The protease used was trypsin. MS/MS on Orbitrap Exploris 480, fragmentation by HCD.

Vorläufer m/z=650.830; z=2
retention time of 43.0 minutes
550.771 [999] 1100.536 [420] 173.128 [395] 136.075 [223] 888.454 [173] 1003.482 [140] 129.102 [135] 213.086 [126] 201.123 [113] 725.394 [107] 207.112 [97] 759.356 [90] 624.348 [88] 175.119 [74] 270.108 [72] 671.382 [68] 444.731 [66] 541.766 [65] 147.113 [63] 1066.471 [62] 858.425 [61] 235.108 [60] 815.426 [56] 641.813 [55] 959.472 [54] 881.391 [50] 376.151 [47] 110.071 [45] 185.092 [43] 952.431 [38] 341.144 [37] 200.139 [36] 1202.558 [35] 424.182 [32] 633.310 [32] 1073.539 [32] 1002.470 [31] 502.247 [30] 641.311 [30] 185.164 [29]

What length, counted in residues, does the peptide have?
Residues: 11.

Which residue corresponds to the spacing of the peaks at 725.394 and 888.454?
That is a gap of 163.060, so it matches tyrosine (Y) (residue mass 163.063).

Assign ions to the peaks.
175.119 is y1 | 624.348 is y5 | 725.394 is y6 | 888.454 is y7 | 444.731 is y7++ | 1003.482 is y8 | 502.247 is y8++ | 1100.536 is y9 | 550.771 is y9++ | 201.123 is b2 | 541.766 is y9-H2O++ | 173.128 is a2 | 185.092 is int(PD-CO) | 213.086 is int(PD) | 376.151 is int(PDY) | 136.075 is imm. Y

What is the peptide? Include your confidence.
1. TVPDYTGYTKR (prob. 0.99)